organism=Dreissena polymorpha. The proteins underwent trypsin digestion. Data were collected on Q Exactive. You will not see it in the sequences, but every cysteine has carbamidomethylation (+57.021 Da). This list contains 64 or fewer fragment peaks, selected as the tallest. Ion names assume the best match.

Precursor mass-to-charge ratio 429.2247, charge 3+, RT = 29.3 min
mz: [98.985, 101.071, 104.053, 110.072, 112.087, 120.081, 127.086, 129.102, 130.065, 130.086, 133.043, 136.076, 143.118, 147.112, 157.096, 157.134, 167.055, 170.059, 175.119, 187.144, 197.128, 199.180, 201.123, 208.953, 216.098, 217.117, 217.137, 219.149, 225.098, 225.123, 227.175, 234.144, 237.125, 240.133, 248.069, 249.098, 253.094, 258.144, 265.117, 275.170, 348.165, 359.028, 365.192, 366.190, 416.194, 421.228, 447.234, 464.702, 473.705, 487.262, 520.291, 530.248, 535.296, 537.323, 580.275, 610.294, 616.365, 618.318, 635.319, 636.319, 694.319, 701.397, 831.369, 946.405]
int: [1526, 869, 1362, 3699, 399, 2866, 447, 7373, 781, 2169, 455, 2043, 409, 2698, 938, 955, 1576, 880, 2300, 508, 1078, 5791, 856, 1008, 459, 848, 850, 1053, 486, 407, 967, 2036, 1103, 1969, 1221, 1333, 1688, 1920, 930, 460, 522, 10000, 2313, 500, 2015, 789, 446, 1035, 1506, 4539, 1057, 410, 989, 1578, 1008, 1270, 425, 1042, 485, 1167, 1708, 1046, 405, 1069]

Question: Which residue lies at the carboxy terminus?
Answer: It is lysine (K).

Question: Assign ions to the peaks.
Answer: 147.112 is y1, 234.144 is y2, 580.275 is y5, 694.319 is y6, 831.369 is y7, 416.194 is y7 2+, 946.405 is y8, 473.705 is y8 2+, 530.248 is y9 2+, 227.175 is b2, 129.102 is y1-H2O, 130.086 is y1-NH3, 217.117 is y2-NH3, 464.702 is y8-H2O 2+, 199.180 is a2, 104.053 is Imm-M, 110.072 is Imm-H

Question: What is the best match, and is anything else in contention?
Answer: ILIDHNTNMSK
Conf.: 99%